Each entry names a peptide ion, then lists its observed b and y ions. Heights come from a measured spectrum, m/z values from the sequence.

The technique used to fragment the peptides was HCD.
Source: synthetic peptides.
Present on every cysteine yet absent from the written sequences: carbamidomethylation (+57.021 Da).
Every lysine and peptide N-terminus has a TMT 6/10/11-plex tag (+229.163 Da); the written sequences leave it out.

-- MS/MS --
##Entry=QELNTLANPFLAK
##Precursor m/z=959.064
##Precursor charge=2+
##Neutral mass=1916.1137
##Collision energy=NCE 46
"M/Z","rel. int.","ion"
"358.229","710","b1"
"376.276","350","y1"
"447.313","290","y2"
"487.271","1000","b2"
"560.397","140","y3"
"600.355","350","b3"
"707.465","40","y4"
"714.398","600","b4"
"804.518","170","y5"
"815.446","400","b5"
"918.561","20","y6"
"928.530","160","b6"
"999.567","90","b7"
"1113.610","60","b8"

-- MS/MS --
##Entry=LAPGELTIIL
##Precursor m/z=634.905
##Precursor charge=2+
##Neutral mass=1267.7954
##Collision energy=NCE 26
"M/Z","rel. int.","ion"
"245.186","512","y2"
"414.291","140","b2"
"697.408","233","b5"
"810.492","256","b6"
"911.540","744","b7"
"1024.624","1000","b8"

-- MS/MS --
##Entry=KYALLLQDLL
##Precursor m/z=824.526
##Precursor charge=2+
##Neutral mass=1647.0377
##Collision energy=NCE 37
"M/Z","rel. int.","ion"
"132.102","20","y1"
"245.186","50","y2"
"524.352","1000","b5^2+"
"580.894","370","b6^2+"
"587.428","100","b1"
"644.923","160","b7^2+"
"702.437","790","b8^2+"
"750.491","60","b2"
"758.979","20","b9^2+"
"821.529","130","b3"
"934.613","160","b4"
"1047.697","140","b5"
"1160.781","50","b6"
"1403.866","20","b8"

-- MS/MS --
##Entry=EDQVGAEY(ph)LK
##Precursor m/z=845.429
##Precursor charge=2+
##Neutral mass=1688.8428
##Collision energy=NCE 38
"M/Z","rel. int.","ion"
"359.213","290","b1"
"376.276","570","y1"
"474.240","1000","b2"
"489.360","170","y2"
"602.298","490","b3"
"701.367","260","b4"
"732.389","100","y3"
"758.388","150","b5"
"829.425","120","b6"
"861.432","40","y4"
"932.469","70","y5"
"958.468","140","b7"
"989.491","230","y6"
"1088.559","60","y7"
"1201.498","60","b8"
"1216.618","20","y8"
"1314.582","50","b9"
"1331.645","40","y9"

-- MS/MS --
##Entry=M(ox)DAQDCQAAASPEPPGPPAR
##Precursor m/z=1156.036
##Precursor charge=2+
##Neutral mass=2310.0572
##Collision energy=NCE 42
"M/Z","rel. int.","ion"
"175.119","100","y1"
"343.209","20","y3"
"377.206","20","b1"
"440.262","130","y4"
"492.233","50","b2"
"497.283","80","y5"
"563.270","20","b3"
"594.336","90","y6"
"691.389","1000","y7"
"806.355","20","b5"
"917.484","100","y9"
"966.386","10","b6"
"1004.516","70","y10"
"1075.553","50","y11"
"1146.590","50","y12"
"1217.627","50","y13"
"1345.686","20","y14"
"1505.717","60","y15"
"1620.744","20","y16"
"1819.839","10","y18"

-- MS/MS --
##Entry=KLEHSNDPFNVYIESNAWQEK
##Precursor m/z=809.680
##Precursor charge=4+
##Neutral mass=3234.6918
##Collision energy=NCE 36
"M/Z","rel. int.","ion"
"376.276","270","y1"
"415.281","30","b3^2+"
"428.243","100","b7^3+"
"460.594","80","b8^3+"
"483.810","50","b4^2+"
"505.318","360","y2"
"509.617","70","b9^3+"
"527.326","30","b5^2+"
"547.631","460","b10^3+"
"580.654","300","b11^3+"
"584.348","70","b6^2+"
"587.428","20","b1"
"633.377","440","y3"
"635.009","20","b12^3+"
"641.861","1000","b7^2+"
"690.388","70","b8^2+"
"700.512","20","b2"
"763.922","200","b9^2+"
"806.422","50","b17^3+"
"819.456","340","y4"
"820.943","810","b10^2+"
"829.555","50","b3"
"870.478","520","b11^2+"
"890.493","120","y5"
"952.009","210","b12^2+"
"966.614","30","b4"
"1004.536","50","y6"
"1008.551","40","b13^2+"
"1053.646","20","b5"
"1073.073","30","b14^2+"
"1091.568","80","y7"
"1167.689","20","b6"
"1173.610","20","b16^2+"
"1220.611","60","y8"
"1282.716","130","b7"
"1333.695","20","y9"

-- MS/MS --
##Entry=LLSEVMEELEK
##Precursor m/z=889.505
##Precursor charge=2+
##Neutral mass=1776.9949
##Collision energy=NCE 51
"M/Z","rel. int.","ion"
"343.254","1000","b1"
"376.276","230","y1"
"456.338","440","b2"
"505.318","80","y2"
"543.370","370","b3"
"618.402","50","y3"
"672.413","480","b4"
"747.445","10","y4"
"771.481","140","b5"
"902.522","50","b6"
"1031.564","20","b7"

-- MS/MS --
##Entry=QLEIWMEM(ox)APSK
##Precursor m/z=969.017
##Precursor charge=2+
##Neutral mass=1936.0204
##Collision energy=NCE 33
"M/Z","rel. int.","ion"
"358.229","500","b1"
"376.276","380","y1"
"463.308","40","y2"
"471.313","260","b2"
"560.361","1000","y3"
"600.355","810","b3"
"631.398","300","y4"
"713.440","630","b4"
"778.433","70","y5"
"899.519","290","b5"
"907.476","70","y6"
"1030.559","170","b6"
"1038.516","90","y7"
"1159.602","180","b7"
"1224.595","110","y8"
"1306.637","40","b8"
"1337.679","40","y9"
"1377.674","50","b9"
"1466.722","30","y10"
"1579.806","20","y11"

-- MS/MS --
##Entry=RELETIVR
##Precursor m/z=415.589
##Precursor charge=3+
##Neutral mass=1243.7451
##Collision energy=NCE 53
"M/Z","rel. int.","ion"
"175.119","1000","y1"
"193.639","250","b1^2+"
"194.139","30","y3^2+"
"244.663","70","y4^2+"
"258.161","270","b2^2+"
"274.187","240","y2"
"314.703","70","b3^2+"
"365.727","100","y6^2+"
"379.224","140","b4^2+"
"386.271","70","b1"
"387.271","140","y3"
"488.319","130","y4"
"515.314","30","b2"
"617.362","30","y5"
"730.446","20","y6"
"757.441","60","b4"
"859.488","20","y7"

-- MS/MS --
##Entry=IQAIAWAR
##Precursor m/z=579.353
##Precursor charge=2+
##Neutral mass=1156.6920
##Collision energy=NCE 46
"M/Z","rel. int.","ion"
"175.119","840","y1"
"246.156","110","y2"
"343.254","430","b1"
"432.235","90","y3"
"471.313","740","b2"
"503.272","120","y4"
"542.350","1000","b3"
"616.357","50","y5"
"655.434","530","b4"
"687.394","90","y6"
"726.471","300","b5"
"815.452","120","y7"